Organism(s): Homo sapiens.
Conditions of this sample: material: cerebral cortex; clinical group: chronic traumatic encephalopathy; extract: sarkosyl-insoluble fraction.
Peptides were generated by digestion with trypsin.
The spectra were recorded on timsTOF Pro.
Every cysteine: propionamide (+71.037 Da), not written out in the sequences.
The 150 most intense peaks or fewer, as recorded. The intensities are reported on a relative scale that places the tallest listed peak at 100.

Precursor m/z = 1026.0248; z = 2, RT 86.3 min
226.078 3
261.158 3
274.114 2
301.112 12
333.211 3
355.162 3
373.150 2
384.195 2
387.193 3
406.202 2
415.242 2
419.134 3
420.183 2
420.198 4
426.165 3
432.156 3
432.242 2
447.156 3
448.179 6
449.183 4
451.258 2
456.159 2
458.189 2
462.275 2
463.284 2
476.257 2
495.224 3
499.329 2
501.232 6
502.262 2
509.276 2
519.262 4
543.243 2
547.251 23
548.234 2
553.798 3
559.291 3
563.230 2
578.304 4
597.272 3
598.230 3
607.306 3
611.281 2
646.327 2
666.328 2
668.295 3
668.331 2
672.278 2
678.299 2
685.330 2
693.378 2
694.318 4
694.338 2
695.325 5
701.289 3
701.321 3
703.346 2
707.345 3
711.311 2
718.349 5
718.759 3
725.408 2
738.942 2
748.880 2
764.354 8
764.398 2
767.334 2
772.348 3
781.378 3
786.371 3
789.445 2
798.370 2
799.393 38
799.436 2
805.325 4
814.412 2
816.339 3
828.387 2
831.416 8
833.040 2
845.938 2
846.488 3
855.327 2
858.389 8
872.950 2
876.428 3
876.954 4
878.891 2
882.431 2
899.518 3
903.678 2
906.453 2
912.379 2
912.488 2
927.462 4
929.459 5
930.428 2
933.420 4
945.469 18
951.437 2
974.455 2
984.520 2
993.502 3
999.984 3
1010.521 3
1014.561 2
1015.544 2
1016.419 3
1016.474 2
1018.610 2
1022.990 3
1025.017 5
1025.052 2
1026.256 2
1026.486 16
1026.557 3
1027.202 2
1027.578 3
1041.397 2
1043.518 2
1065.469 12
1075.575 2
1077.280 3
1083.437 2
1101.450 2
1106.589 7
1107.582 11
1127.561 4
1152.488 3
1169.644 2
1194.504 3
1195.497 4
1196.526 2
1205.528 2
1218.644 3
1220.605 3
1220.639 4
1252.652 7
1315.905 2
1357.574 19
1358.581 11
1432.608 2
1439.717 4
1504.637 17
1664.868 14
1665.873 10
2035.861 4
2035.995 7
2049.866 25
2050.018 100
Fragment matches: y7 at 799.39, b9 at 945.47, y15 at 1664.87, y15+i at 1665.87, b8 at 831.42, b12 at 1252.65, y10 at 1106.59, y4-NH3 at 501.23, b7 at 718.35, y11 at 1220.64, b9-H2O at 927.46, b4 at 387.19, int. PSFLN at 559.29, y7-H2O at 781.38, y10(2+) at 553.80, y6-NH3 at 685.33, y8 at 912.49
Possible sequences:
* GELSPSFLNPPLPPSIDDR, probability 0.90
PTMs: none
Chemical formula: C92H143N23O30
Calculated mass: 2050.0371 Da
Error: -1.0 ppm
Matched intensity: 19%
Bonds covered: 6 of 18
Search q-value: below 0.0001
Protein match: Microtubule-associated protein 1A (MAP1A, P78559)
Position in protein: 2446-2464
Protein's organism: Homo sapiens
Neutral mass: 2050.035 Da
Order not fixed by the main ion series: G1-S4, P5-F7, P13-R19